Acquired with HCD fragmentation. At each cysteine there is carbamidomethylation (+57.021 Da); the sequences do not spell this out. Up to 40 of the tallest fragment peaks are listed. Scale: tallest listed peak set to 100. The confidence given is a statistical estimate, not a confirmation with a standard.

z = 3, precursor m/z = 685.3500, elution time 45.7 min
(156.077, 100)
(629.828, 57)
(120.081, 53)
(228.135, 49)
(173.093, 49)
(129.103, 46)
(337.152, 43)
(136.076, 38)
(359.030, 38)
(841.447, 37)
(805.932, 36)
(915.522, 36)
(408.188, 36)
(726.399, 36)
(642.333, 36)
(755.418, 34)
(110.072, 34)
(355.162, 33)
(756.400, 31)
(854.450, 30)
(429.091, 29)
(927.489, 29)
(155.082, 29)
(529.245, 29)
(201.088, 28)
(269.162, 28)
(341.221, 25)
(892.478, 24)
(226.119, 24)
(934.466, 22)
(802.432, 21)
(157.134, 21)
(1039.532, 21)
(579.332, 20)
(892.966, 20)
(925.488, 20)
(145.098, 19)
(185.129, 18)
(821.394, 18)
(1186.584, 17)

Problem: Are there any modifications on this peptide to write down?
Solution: Negative.

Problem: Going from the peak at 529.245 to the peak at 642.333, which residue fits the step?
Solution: Between the peaks lies a gap of 113.088, matching leucine or isoleucine (L/I), for which the residue mass is 113.084.

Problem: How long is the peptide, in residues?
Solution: Peptide length = 18 residues.

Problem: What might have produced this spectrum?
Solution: EAATAVEQEKEILLEMIH
Posterior probability: 0.90

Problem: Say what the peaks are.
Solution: 110.072 -> imm H | 156.077 -> y1 | 173.093 -> a2 | 201.088 -> b2 | 269.162 -> y2 | 355.162 -> b4-H2O | 529.245 -> y4 | 642.333 -> y5 | 755.418 -> y6 | 756.400 -> y12(2+) | 805.932 -> y13(2+) | 841.447 -> y14(2+) | 927.489 -> y16(2+)

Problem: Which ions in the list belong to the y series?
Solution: y1, y2, y4, y5, y6, y12, y13, y14 and y16.

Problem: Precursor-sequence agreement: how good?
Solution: From the calculated m/z, 685.3540, an error of -5.8 ppm follows.